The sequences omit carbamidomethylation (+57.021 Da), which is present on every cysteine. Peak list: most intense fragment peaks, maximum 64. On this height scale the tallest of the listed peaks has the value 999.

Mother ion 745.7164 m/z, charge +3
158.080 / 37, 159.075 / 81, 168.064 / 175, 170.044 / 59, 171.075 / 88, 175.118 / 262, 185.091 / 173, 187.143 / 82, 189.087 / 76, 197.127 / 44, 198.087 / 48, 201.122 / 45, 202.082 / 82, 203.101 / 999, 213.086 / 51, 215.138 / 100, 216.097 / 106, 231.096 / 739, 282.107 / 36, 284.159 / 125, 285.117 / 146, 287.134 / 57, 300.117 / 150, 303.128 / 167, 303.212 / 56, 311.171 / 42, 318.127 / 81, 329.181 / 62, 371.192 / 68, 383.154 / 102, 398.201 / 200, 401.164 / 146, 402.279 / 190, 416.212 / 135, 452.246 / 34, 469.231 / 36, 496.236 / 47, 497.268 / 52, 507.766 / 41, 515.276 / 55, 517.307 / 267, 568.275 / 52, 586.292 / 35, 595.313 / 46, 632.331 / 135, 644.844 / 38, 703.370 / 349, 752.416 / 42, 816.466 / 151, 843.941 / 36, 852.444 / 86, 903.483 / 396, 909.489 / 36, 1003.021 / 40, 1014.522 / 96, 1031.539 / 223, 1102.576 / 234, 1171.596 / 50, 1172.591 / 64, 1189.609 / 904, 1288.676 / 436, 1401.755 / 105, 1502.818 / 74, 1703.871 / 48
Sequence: TESTLSNTLVSAQSLADDVKR [0.99]
Bonds covered: 16 of 20
Source protein: Putative Cell division protein DivIVA (NITMOv2_0633, A0A0K2G888)
Neutral mass: 2234.127 Da
What each peak is:
ion	m/z
internal SA	159.08
internal ST-H2O	171.08
y1	175.12
internal TL-CO	187.14
internal ST	189.09
internal TL-H2O	197.13
internal NT-H2O	198.09
internal LS	201.12
internal SN	202.08
a2	203.10
b2-H2O	213.09
internal TL	215.14
internal NT	216.10
b2	231.10
internal SNT-H2O	285.12
internal SAQ	287.13
b3-H2O	300.12
internal SNT	303.13
y2	303.21
internal NTL-H2O	311.17
b3	318.13
internal NTL	329.18
b4-H2O	401.16
y3	402.28
internal TLSN	416.21
y8^2+	452.25
y9-NH3^2+	507.77
y4	517.31
y11^2+	595.31
y5	632.33
y12^2+	644.84
y6	703.37
y16-NH3^2+	843.94
y16^2+	852.44
y8	903.48
y19^2+	1003.02
y9-NH3	1014.52
y9	1031.54
y10	1102.58
y11-H2O	1171.60
y11-NH3	1172.59
y11	1189.61
y12	1288.68
y13	1401.76
y14	1502.82
y16	1703.87

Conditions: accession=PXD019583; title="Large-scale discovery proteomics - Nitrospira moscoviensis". The sample material stems from Nitrospira moscoviensis. Recorded for this sample: run type: fraction series; strain: M-1; genome: NZ_CP011801.1; material: cells; medium: NOB mineral salts medium with nitrite; setting: membrane bioreactor, steady state; extract: soluble protein fraction, high pH reversed-phase fractionated; fraction: high pH fraction 5. The sample was digested using trypsin. The spectra were recorded on Q Exactive.